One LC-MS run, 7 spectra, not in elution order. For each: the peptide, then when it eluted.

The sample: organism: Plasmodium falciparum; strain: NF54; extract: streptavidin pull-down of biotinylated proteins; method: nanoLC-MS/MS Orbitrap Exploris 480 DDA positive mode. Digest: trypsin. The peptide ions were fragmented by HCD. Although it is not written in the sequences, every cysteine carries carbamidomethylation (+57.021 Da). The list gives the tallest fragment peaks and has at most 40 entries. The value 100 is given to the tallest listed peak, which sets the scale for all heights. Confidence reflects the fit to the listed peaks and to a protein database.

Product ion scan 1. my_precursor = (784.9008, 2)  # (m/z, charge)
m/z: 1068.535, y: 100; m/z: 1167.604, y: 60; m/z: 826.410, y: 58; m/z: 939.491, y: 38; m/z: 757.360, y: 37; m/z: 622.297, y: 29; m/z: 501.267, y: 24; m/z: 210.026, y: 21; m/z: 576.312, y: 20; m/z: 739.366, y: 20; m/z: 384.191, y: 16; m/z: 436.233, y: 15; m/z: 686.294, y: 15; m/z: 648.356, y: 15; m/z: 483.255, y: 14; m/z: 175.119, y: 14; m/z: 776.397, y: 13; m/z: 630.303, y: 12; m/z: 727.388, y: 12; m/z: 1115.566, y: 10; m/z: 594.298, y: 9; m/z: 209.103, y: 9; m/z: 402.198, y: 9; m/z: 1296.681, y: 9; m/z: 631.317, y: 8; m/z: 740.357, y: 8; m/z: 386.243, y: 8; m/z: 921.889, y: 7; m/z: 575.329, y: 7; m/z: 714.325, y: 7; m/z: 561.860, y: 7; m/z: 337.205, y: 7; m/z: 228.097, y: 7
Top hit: DGTKVEISYGSGTVR
Match probability: 0.99
Interpreted peaks: 175.119 is y1, 384.191 is b4-18, 386.243 is int(GTKV), 402.198 is b4, 483.255 is b5-18, 501.267 is b5, 576.312 is y6, 630.303 is b6, 648.356 is y12^2+, 727.388 is y14^2+, 739.366 is y7, 776.397 is prec-17^2+, 826.410 is y8, 939.491 is y9, 1068.535 is y10, 1167.604 is y11
Retention time: 21.7 min

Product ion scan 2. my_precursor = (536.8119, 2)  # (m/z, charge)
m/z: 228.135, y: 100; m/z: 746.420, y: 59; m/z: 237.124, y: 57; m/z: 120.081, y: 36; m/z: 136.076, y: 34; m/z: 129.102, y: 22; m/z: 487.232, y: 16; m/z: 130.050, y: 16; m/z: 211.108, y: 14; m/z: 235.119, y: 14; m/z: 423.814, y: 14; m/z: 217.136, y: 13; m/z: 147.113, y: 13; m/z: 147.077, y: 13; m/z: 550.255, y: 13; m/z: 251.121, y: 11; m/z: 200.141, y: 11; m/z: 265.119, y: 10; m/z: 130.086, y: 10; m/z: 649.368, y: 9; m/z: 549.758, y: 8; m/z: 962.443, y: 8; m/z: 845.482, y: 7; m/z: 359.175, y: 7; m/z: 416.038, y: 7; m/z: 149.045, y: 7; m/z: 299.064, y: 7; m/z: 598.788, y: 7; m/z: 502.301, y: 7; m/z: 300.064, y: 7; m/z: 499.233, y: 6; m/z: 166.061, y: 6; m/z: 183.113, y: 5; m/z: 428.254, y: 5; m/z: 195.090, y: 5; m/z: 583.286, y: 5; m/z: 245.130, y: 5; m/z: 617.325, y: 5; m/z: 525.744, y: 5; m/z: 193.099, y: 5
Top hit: LNVPFNQLK
Match probability: 0.99
Interpreted peaks: 120.081 is imm. F, 129.102 is y1-18, 130.086 is y1-17, 147.113 is y1, 200.141 is a2, 211.108 is b2-17, 217.136 is int(PF-28), 228.135 is b2, 245.130 is int(PF), 359.175 is int(PFN), 487.232 is int(PFNQ), 502.301 is y4, 649.368 is y5, 746.420 is y6, 845.482 is y7
Retention time: 30.0 min

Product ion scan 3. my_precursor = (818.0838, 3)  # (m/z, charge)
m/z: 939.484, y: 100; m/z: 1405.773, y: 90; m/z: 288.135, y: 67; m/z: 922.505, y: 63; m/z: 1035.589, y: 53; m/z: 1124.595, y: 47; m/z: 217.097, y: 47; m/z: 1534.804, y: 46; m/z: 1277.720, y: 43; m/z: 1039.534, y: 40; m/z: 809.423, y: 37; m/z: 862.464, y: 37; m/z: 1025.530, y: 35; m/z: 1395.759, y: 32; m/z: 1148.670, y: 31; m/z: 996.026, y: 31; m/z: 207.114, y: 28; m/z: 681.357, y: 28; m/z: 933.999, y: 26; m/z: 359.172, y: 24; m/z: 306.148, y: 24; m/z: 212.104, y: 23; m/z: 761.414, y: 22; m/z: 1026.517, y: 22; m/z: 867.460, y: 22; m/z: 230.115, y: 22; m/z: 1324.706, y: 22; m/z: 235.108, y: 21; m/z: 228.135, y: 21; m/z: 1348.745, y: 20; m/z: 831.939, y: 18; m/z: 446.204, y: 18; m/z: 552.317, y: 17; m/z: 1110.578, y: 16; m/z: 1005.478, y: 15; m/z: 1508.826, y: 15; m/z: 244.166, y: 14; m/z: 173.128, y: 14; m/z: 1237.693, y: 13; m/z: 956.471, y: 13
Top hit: INNEDPNFIASIVYTSGTSGKPK
Match probability: 0.99
Interpreted peaks: 228.135 is b2, 244.166 is y2, 359.172 is int(PNF), 761.414 is y8, 862.464 is y9, 933.999 is y18^2+, 1025.530 is y10, 1124.595 is y11, 1237.693 is y12, 1324.706 is y13, 1395.759 is y14, 1508.826 is y15
Another precursor seems to contribute: FSAASIGSAQEGAELLLQENYKK/3 at m/z 818.76, with 235.108 is b2, 306.148 is b3, 552.317 is y4, 681.357 is y5, 922.505 is y7, 1035.589 is y8, 1148.670 is y9, 1348.745 is y11, 1405.773 is y12, 1534.804 is y13
Retention time: 34.3 min

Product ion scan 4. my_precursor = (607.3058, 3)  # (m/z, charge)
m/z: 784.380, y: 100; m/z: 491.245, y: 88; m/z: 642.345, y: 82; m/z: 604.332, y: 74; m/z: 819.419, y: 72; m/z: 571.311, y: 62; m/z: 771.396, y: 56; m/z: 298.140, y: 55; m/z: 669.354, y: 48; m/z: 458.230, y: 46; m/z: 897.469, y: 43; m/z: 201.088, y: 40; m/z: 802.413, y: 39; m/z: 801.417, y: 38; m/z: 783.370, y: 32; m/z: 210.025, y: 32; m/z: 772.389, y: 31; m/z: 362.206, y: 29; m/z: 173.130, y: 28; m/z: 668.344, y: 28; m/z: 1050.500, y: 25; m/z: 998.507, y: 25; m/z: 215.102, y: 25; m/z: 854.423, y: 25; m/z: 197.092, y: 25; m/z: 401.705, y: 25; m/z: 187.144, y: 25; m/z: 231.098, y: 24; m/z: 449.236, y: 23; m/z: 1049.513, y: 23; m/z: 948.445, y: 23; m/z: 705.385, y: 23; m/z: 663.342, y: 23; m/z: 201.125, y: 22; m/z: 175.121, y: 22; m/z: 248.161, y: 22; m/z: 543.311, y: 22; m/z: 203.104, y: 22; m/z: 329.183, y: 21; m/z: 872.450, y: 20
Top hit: KEAEIAETENTLENTK
Match probability: 0.99
Interpreted peaks: 201.088 is int(EA), 203.104 is int(ET-28), 231.098 is int(ET), 248.161 is y2, 329.183 is b3, 362.206 is y3, 401.705 is y7-17^2+, 458.230 is b4, 491.245 is y4, 543.311 is a5, 571.311 is b5, 604.332 is y5, 642.345 is b6, 705.385 is y6, 771.396 is b7, 801.417 is y7-18, 802.413 is y7-18 isotope, 819.419 is y7, 854.423 is b8-18, 872.450 is b8, 948.445 is y8, 1049.513 is y9
Retention time: 20.8 min

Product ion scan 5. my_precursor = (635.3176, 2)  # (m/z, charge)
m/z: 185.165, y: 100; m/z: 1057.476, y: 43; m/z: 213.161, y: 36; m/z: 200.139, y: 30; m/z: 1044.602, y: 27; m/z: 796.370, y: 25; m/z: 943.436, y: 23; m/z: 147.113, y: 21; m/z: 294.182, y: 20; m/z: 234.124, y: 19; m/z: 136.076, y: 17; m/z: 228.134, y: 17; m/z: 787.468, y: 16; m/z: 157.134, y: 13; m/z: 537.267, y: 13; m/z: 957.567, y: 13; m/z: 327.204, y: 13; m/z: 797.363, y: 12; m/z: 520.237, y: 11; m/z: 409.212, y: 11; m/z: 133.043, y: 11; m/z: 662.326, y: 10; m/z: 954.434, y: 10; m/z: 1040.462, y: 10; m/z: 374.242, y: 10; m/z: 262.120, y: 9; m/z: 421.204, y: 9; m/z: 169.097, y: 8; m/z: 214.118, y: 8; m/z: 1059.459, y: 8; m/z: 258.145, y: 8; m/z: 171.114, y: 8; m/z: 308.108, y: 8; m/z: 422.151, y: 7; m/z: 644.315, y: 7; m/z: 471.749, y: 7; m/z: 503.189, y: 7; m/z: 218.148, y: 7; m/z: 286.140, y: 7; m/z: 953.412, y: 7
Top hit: LVNFCVQDFK
Match probability: 0.99
Interpreted peaks: 133.043 is imm. C(cam), 147.113 is y1, 185.165 is a2, 200.139 is int(VQ-28), 213.161 is b2, 214.118 is int(VN), 228.134 is int(VQ), 234.124 is int(NF-28), 262.120 is int(NF), 294.182 is y2, 308.108 is int(FC), 327.204 is b3, 409.212 is y3, 422.151 is int(NFC), 503.189 is int(CVQD), 520.237 is y4-17, 537.267 is y4, 796.370 is y6, 943.436 is y7, 1040.462 is y8-17, 1057.476 is y8
Retention time: 31.7 min

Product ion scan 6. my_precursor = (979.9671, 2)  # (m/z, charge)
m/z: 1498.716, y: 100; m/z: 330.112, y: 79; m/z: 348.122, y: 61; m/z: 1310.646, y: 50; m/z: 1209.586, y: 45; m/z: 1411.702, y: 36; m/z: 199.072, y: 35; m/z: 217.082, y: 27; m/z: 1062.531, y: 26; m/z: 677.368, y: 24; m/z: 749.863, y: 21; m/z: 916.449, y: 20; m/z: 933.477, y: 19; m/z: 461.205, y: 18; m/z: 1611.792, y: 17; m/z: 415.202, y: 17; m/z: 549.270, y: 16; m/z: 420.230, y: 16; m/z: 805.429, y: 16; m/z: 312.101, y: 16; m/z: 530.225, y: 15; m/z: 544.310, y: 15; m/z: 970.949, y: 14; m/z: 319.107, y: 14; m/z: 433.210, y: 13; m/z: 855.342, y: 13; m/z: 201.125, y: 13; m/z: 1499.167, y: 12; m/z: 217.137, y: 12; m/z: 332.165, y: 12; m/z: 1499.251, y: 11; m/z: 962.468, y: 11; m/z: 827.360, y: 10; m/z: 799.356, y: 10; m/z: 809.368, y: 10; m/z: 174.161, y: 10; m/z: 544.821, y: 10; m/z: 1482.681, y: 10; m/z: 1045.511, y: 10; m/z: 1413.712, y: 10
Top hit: ESMISTTFEQQKECLK
Match probability: 0.99
Interpreted peaks: 199.072 is b2-18, 201.125 is int(IS), 217.082 is b2, 330.112 is b3-18, 332.165 is int(SMI), 348.122 is b3, 420.230 is y3, 433.210 is a4, 461.205 is b4, 530.225 is b5-18, 549.270 is y4, 677.368 is y5, 749.863 is y12^2+, 805.429 is y6, 916.449 is y7-17, 933.477 is y7, 970.949 is prec-18^2+, 1045.511 is y8-17, 1062.531 is y8, 1209.586 is y9, 1310.646 is y10, 1411.702 is y11, 1498.716 is y12, 1611.792 is y13
Retention time: 25.5 min

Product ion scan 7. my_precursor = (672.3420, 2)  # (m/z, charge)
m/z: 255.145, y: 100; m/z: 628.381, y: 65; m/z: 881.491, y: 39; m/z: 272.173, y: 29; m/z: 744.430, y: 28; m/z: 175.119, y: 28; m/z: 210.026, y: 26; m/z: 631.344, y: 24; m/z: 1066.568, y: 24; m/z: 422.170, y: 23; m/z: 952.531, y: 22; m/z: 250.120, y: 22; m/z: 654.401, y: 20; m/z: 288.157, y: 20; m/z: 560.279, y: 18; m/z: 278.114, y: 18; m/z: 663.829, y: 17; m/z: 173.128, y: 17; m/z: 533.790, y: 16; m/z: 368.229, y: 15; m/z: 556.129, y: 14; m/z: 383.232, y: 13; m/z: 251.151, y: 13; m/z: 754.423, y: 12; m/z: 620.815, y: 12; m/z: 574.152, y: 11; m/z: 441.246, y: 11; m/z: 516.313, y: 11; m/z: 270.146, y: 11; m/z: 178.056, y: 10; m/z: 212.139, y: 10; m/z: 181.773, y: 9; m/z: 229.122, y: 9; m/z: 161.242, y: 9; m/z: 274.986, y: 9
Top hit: NYNAHIDELVR
Match probability: 0.99
Interpreted peaks: 175.119 is y1, 250.120 is a2, 278.114 is b2, 441.246 is y7^2+, 516.313 is y4, 533.790 is y9^2+, 631.344 is y5, 663.829 is prec-17^2+, 744.430 is y6, 881.491 is y7, 952.531 is y8, 1066.568 is y9
Retention time: 23.8 min